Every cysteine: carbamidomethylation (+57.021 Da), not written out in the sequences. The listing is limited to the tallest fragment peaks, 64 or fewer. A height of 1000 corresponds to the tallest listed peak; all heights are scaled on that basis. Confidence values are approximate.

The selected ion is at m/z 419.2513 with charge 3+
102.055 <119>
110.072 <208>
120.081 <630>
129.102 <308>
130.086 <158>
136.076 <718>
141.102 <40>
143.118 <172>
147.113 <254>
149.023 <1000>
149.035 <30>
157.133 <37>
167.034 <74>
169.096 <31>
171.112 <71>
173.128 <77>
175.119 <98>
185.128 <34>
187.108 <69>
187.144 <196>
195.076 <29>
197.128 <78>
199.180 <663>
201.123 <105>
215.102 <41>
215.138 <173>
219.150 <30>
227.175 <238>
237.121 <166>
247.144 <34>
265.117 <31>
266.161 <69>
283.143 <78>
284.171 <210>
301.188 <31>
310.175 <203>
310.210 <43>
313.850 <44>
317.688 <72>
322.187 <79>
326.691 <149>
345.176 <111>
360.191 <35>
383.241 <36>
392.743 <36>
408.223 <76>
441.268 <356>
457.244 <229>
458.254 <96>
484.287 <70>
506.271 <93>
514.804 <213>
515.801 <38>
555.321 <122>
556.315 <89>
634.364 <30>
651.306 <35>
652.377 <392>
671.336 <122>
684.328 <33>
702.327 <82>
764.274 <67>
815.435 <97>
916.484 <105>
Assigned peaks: 147.113 (y1), 284.171 (y2), 383.241 (y3), 484.287 (y4), 555.321 (y5), 652.377 (y6), 326.691 (y6 2+), 815.435 (y7), 408.223 (y7 2+), 916.484 (y8), 227.175 (b2), 129.102 (y1-H2O), 130.086 (y1-NH3), 266.161 (y2-H2O), 634.364 (y6-H2O), 317.688 (y6-H2O 2+), 199.180 (a2), 506.271 (int. PATVH), 110.072 (immonium H), 136.076 (immonium Y)
Peptide call: LIITYPATVHK
P(correct): 0.99
Calculated mass: 1254.7336 Da | Intensity explained: 43%

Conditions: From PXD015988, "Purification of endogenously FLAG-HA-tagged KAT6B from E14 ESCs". Origin (species): Mus musculus. Recorded for this sample: strain: E14 embryonic stem cells; material: nuclear extract; genotype: endogenous N-terminal FLAG-HA-tagged Kat6b; treatment: FLAG affinity purification, bait KAT6B; extract: anti-FLAG pull-down eluate, in-gel trypsin digest. Protease used: trypsin. Note that the data were acquired on Orbitrap Fusion Lumos with HCD fragmentation.